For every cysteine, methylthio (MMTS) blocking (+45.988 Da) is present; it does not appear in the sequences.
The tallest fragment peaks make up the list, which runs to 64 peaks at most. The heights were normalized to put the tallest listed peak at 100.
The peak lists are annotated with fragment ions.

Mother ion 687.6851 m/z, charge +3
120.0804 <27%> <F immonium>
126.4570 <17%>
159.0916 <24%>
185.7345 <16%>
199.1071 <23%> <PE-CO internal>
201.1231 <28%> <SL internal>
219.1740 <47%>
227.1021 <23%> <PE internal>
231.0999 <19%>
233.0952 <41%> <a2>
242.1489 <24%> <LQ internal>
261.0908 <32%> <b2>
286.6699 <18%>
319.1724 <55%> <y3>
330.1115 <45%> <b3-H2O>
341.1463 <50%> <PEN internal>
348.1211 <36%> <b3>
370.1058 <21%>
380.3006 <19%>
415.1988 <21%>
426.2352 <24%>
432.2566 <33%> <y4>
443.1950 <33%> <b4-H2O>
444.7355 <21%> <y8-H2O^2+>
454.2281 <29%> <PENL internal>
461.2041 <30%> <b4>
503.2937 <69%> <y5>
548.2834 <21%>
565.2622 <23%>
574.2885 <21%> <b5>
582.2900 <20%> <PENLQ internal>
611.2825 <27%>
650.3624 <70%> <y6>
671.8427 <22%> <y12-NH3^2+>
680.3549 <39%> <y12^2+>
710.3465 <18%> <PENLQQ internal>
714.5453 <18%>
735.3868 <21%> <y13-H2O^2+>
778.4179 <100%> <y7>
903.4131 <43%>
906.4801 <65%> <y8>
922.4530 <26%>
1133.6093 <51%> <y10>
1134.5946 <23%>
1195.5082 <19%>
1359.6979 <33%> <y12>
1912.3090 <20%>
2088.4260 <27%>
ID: MESLLQPENLQQFAISGR
Probability correct: 99%
Modifications: none | Chemical formula: C89H145N25O29S | Calculated monoisotopic mass: 2060.0361 Da | Mass error: -1.3 ppm | Share of listed intensity explained: 69% | Backbone bonds with an ion: 12 of 17 | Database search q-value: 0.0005

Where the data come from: Taxon: Marchantia polymorpha. Digestion protease: trypsin. Measured on Orbitrap Exploris 480 (HCD).